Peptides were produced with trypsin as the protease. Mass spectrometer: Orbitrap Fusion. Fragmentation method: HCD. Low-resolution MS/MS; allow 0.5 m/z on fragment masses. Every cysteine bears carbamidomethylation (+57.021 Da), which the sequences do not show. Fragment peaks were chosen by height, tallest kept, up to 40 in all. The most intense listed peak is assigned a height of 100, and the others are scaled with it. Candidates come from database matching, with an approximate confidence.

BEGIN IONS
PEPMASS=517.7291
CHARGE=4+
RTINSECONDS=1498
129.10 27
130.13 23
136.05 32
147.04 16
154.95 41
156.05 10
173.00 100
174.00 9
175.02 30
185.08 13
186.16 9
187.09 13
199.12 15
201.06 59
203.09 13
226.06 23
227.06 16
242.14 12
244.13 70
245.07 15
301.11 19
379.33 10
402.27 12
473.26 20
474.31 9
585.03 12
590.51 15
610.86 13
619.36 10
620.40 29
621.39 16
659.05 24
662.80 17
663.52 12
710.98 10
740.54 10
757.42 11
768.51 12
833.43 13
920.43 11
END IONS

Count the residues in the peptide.
Length: 18 residues.

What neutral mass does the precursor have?
Computed: 2066.887 Da. Method: (m/z − 1.00728) × 4.

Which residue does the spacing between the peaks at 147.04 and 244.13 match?
They sit 97.09 apart, and that matches proline (P) (residue mass 97.05).

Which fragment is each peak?
147.04 → y1
244.13 → y2
402.27 → y4
473.26 → y5
620.40 → y6
757.42 → y7
379.33 → y7++
920.43 → y8
590.51 → y10++
659.05 → y11++
740.54 → y12++
833.43 → y14++
201.06 → b2
129.10 → y1-H2O
173.00 → a2
136.05 → immonium Y

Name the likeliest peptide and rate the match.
{"AEDSGEYHCVYHFASAPK": 0.99}

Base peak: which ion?
For m/z 173.00, the assignment is a2: the first 2 residues (AE), charge 1+, minus CO.

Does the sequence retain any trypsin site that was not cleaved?
Zero.